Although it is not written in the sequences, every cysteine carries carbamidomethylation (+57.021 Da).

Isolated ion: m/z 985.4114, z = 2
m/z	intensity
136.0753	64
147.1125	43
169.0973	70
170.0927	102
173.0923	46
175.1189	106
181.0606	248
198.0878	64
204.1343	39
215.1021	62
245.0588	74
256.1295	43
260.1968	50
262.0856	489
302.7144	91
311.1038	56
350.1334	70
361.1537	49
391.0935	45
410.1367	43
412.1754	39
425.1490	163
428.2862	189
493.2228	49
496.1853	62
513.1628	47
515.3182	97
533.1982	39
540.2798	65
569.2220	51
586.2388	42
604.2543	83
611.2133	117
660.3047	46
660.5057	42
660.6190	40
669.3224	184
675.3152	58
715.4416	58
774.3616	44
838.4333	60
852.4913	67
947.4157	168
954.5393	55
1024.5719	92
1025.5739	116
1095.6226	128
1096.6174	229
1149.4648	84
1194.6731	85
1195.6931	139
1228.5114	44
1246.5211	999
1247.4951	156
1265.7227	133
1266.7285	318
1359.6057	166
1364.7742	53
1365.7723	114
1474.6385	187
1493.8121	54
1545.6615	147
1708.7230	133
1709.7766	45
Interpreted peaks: y1 +R (175.1189); y4 +TYT (540.2798); y5 +E (669.3224); y7 +YD (947.4157); y9 +SD (1149.4648); y10 +P (1246.5211); y11 +L (1359.6057); y12 +D (1474.6385); y13 +A (1545.6615); y14 +Y (1708.7230); b2 +NM[+15.9949] (262.0856); b3 +Y (425.1490); b4 +A (496.1853); b5 +D (611.2133); y10-H2O (1228.5114); b2-CH4SO (198.0878); b2-NH3 (245.0588); b3-CH4SO (361.1537); int M[+15.9949]Y (311.1038); int YAD (350.1334); immonium Y (136.0753)
Assignment: NM[+15.9949]YADLPSDYDETYTR
ID confidence: 0.99
Elemental formula: C84H120N20O33S; Error: +1.8 ppm; Share of listed intensity explained: 49%; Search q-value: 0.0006; Species: Caenorhabditis elegans; Measured neutral mass: 1968.808 Da; Residues the ladder does not order: N1-M2, S8-D9, Y10-D11, T13-T15

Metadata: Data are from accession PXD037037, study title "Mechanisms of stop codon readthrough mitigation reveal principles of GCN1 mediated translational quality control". Species listed for the study: Caenorhabditis elegans and Homo sapiens. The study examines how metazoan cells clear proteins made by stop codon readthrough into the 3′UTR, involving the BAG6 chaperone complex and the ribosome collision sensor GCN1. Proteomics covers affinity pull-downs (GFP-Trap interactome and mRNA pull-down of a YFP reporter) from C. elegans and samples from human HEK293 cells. Proteolysis: trypsin. Fragmentation was carried out by HCD, with Q Exactive HF as the instrument.